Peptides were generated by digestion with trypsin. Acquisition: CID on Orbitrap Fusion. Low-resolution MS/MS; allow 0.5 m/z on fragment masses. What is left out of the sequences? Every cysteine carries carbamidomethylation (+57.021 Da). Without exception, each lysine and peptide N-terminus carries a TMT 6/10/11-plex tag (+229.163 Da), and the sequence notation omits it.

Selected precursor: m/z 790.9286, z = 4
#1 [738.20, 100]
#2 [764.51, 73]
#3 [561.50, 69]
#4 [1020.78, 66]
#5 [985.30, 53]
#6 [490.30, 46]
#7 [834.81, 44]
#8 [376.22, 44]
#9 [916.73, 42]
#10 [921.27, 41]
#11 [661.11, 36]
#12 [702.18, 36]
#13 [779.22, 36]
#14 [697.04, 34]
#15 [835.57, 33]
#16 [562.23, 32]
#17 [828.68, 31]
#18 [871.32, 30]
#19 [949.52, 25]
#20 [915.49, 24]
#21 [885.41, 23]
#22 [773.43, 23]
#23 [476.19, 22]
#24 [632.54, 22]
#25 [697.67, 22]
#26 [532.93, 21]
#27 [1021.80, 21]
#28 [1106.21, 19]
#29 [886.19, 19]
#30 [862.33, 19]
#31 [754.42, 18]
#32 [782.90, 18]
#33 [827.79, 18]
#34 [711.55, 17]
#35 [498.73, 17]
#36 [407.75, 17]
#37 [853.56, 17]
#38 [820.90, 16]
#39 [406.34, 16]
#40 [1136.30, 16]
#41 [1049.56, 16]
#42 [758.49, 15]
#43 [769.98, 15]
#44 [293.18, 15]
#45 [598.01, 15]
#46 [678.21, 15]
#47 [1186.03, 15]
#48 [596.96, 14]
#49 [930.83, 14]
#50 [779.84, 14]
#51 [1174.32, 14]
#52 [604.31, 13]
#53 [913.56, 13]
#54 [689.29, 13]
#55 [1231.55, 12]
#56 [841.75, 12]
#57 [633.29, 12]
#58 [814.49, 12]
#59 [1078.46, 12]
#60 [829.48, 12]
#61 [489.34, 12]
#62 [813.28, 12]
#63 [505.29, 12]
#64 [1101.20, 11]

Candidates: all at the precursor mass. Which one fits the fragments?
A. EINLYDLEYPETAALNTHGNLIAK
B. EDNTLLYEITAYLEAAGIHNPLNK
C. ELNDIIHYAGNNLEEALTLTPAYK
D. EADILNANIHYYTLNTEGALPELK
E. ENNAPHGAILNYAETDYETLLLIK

EDNTLLYEITAYLEAAGIHNPLNK, choice B.

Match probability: 0.99
What each peak is:
y_1 376.22
y_5++ 407.75
y_2 490.30
y_7++ 532.93
y_8++ 561.50
y_9++ 596.96
y_10++ 632.54
b_4 689.29
y_11++ 697.04
y_5 814.49
b_12++ 828.68
y_13++ 834.81
b_6 915.49
y_15++ 921.27
b_14++ 949.52
b_15++ 985.30
b_16++ 1020.78
b_7 1078.46
b_19++ 1174.32
b_20++ 1231.55